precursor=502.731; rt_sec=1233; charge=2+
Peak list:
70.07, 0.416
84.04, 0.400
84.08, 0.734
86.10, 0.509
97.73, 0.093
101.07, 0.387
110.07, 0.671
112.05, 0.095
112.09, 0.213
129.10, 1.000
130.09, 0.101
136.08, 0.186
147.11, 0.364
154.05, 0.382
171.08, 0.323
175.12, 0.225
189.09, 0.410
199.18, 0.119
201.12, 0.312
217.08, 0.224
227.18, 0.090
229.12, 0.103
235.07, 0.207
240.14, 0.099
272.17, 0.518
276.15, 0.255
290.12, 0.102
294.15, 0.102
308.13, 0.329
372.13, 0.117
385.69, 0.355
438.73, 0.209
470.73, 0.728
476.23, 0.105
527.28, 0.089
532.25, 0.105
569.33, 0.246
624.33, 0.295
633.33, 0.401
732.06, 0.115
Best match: SM[+15.9949]HPELM[+15.9949]K (confidence 98%)
Molecular formula: C41H69N11O14S2
Monoisotopic mass: 1003.4467 Da
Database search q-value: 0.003
Protein match: Dedicator of cytokinesis protein 11 (DOCK11, Q5JSL3)
Residues: 310-317
Organism: Homo sapiens
Observed mass: 1003.447 Da
Order taken from the database: S1-M2, P4-L6
Matched peaks:
70.07,Imm-P
84.04,Imm-E-H2O
84.08,Imm-K-NH3
86.10,Imm-L/I
110.07,Imm-H
129.10,y_1-H2O
130.09,y_1-NH3
147.11,y_1
171.08,b_2-CH4SO
235.07,b_2
294.15,y_2
308.13,b_3-CH4SO
372.13,b_3
385.69,y_6 2+
470.73,parent-CH4SO 2+
569.33,y_5-CH4SO
633.33,y_5

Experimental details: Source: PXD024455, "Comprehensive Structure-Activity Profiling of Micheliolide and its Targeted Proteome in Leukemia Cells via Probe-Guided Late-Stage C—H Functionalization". Organism: Homo sapiens. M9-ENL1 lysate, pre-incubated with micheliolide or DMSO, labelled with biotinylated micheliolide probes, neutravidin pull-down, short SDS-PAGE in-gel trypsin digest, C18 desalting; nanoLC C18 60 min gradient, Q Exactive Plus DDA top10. enzyme=trypsin. Instrument: Q Exactive Plus, HCD.